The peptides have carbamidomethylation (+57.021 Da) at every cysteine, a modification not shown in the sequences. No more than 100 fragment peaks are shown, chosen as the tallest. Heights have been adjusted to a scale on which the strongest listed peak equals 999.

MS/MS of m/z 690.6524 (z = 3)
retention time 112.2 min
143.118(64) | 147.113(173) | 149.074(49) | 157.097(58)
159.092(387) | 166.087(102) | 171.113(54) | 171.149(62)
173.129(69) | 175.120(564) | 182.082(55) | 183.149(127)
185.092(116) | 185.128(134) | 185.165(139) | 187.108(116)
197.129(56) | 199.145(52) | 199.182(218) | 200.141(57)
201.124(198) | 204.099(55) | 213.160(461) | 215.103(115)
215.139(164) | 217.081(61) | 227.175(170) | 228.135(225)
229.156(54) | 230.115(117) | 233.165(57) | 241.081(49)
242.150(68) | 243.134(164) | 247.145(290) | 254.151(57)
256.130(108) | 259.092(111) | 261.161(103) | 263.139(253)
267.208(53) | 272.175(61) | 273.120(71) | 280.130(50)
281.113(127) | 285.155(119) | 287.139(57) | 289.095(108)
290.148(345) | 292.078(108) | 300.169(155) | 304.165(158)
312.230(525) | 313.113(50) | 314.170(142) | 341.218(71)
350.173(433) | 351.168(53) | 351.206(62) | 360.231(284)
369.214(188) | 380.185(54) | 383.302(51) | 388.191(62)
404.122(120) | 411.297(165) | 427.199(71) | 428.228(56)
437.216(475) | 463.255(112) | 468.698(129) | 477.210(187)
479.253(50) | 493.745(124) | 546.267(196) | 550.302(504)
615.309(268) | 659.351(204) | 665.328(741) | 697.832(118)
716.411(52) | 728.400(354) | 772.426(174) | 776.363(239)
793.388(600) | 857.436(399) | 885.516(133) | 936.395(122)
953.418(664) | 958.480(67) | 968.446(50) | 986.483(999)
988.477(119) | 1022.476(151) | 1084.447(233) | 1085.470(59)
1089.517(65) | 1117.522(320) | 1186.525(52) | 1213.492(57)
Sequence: VTREELEEMCQDLFDR, very strong, 99%
Modified residues: only the fixed ones; Calculated monoisotopic mass: 2068.9194 Da; Mass error: +7.7 ppm; Cleavages seen: 12 of 15; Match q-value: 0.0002; From protein: Hypoxia up-regulated protein 1 (NEMVEDRAFT_v1g172038, A7SM46); Protein positions: 339-354; Species: Nematostella vectensis; Measured neutral mass: 2068.935 Da
Annotation:
175.12	y1
290.15	y2
437.22	y3
550.30	y4
665.33	y5
793.39	y6
953.42	y7
477.21	y7(2+)
1084.45	y8
1213.49	y9
201.12	b2
615.31	b5
728.40	b6
857.44	b7
986.48	b8
493.75	b8(2+)
1117.52	b9
273.12	y2-NH3
776.36	y6-NH3
388.19	y6-H2O(2+)
936.40	y7-NH3
468.70	y7-NH3(2+)
173.13	a2
215.14	int(EL-CO)
233.17	int(LF-CO)
241.08	int(EE-H2O)
243.13	int(EL)
259.09	int(EE)
261.16	int(LF)
289.10	int(CQ)
292.08	int(MC)
404.12	int(CQD)

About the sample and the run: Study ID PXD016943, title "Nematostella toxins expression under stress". Species sampled: Nematostella vectensis. Sample conditions: material: whole polyps (3 females pooled); strain: North Carolina population; treatment: control (20 °C, normal conditions). The protease used was trypsin. Spectra were acquired by HCD fragmentation; the instrument was Q Exactive.